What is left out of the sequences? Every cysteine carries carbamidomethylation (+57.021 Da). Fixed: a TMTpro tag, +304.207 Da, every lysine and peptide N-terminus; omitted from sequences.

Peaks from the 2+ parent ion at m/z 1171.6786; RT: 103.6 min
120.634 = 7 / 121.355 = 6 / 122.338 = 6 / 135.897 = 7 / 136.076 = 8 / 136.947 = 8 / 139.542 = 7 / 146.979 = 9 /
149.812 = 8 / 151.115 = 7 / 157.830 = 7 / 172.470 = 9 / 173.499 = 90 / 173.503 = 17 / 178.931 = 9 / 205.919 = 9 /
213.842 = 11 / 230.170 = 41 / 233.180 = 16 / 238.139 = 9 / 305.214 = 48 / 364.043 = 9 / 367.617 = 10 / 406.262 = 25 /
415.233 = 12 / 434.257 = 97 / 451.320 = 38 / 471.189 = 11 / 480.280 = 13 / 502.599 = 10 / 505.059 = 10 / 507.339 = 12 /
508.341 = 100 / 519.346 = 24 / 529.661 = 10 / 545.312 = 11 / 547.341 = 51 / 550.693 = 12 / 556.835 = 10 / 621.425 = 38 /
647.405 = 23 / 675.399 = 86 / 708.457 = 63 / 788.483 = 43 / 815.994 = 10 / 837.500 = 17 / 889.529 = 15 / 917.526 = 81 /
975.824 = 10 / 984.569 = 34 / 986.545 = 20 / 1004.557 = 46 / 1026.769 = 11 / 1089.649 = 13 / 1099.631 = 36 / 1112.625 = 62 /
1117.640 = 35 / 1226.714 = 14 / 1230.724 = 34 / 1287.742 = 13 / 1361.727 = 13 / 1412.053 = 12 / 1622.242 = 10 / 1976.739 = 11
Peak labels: intact tag at 305.21 | a1 at 406.26 | b1 at 434.26 | y1 at 451.32 | y2 at 508.34 | a2 at 519.35 | b2 at 547.34 | y3 at 621.43 | a3 at 647.41 | b3 at 675.40 | y4 at 708.46 | b4 at 788.48 | y5 at 837.50 | a5 at 889.53 | b5 at 917.53 | y6 at 984.57 | b6-H2O at 986.55 | b6 at 1004.56 | a7 at 1089.65 | b7-H2O at 1099.63 | y8 at 1112.63 | b7 at 1117.64 | b8 at 1230.72 | b9 at 1287.74
Suggested sequence: ELQLESLLGAFESLGK
Match confidence: 99%
Chemical formula: C94[13C]14H178N20[15N]4O32
Calculated monoisotopic mass: 2341.3390 Da
Backbone bonds with an ion: 15 of 15
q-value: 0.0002
Organism: Rattus norvegicus
Measured neutral mass: 2341.343 Da

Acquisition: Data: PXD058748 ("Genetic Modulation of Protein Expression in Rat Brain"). In terms of species, the sample is from Rattus norvegicus. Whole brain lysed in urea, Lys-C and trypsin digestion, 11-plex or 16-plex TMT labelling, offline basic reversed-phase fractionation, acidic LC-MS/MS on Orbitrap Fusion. Conditions of this sample: material: whole brain. Protease used: trypsin. Precursors were fragmented using HCD; instrument: Orbitrap Fusion.